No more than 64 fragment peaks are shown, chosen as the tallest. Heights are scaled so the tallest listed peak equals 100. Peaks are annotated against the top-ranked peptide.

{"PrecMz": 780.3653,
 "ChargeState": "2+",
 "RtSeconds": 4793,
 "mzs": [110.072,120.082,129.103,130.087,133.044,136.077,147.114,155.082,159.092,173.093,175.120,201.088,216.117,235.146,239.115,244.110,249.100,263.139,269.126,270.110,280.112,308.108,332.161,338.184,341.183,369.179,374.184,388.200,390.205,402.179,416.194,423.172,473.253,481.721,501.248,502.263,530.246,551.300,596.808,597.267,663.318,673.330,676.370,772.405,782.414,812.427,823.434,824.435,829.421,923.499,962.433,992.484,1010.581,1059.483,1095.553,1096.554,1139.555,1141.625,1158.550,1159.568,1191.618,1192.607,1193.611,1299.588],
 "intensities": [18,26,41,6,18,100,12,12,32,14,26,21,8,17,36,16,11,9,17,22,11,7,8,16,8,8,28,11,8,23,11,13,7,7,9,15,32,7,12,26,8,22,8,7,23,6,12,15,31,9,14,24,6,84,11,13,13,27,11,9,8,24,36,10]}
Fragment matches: 159.092 imm(W), 175.120 y1, 374.184 a4, 388.200 y3-NH3, 402.179 b4, 473.253 a5, 481.721 y8²⁺, 501.248 b5, 530.246 y9²⁺, 663.318 y5, 962.433 y8, 1059.483 y9, 1158.550 y10
Best hit: SAGWVPPSDEEMVR
Confidence: probable, 90%
Matched intensity: 25% | Bonds covered: 5 of 13 | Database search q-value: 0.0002 | Source protein: Hexose transporter (HGT6, Q5AD47) | Protein's organism: Candida albicans | Stretches of unproven order: S1-W4, P7-D9, E10-V13

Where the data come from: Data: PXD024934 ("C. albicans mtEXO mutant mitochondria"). Sample origin: Candida albicans. Sample details: material: isolated mitochondria; extract: FASP trypsin digest. The proteins were cleaved with trypsin. Recorded with HCD fragmentation (instrument: LTQ Orbitrap Elite).